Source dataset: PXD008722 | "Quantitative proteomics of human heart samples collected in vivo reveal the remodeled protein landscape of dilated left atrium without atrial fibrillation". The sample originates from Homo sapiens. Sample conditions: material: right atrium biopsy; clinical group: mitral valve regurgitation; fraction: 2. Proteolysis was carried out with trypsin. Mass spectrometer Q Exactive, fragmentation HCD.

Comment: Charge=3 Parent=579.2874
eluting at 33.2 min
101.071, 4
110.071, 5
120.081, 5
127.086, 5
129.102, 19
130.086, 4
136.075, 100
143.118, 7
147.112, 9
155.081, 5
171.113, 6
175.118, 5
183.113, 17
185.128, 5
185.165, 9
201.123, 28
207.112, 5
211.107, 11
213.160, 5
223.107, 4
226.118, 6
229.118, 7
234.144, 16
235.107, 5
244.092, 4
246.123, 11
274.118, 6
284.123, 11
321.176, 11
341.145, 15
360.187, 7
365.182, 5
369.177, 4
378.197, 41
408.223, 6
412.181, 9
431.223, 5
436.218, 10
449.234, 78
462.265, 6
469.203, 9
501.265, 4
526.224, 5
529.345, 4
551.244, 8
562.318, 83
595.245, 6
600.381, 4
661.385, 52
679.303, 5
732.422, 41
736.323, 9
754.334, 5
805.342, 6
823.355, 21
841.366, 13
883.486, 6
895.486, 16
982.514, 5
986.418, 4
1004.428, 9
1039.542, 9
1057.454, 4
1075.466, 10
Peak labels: 101.071 -> immonium Q, 127.086 -> internal GP-CO, 129.102 -> y_1-H2O, 130.086 -> y_1-NH3, 136.075 -> immonium Y, 143.118 -> internal AV-CO, 147.112 -> y_1, 155.081 -> internal GP, 171.113 -> internal AV, 185.128 -> internal IA, 185.165 -> internal VI-CO, 201.123 -> a_2, 207.112 -> internal YA-CO, 211.107 -> b_2-H2O, 213.160 -> internal VI, 226.118 -> internal GPA, 229.118 -> b_2, 234.144 -> y_2, 235.107 -> internal YA, 244.092 -> internal DQ, 284.123 -> internal PAD, 321.176 -> y_3, 341.145 -> internal GPAD, 360.187 -> y_4-H2O, 365.182 -> b_4-H2O, 378.197 -> y_4, 412.181 -> internal PADQ, 431.223 -> y_5-H2O, 436.218 -> b_5-H2O, 449.234 -> y_5, 469.203 -> internal PADQG, 551.244 -> b_6-H2O, 562.318 -> y_6, 661.385 -> y_7, 679.303 -> b_7-H2O, 732.422 -> y_8, 736.323 -> b_8-H2O, 754.334 -> b_8, 823.355 -> b_9-H2O, 841.366 -> b_9, 895.486 -> y_9, 982.514 -> y_10, 986.418 -> b_10-H2O, 1004.428 -> b_10, 1039.542 -> y_11, 1057.454 -> b_11-H2O, 1075.466 -> b_11
ID: EVGPADQGSYAVIAGSSK
Probability correct: 0.99
Also possible: n/a
Mods: none
Error: -1.2 ppm
Explained intensity: 88%
Backbone bonds with an ion: 12 of 17
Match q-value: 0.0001
Taxon: Homo sapiens
Precursor neutral mass: 1734.840 Da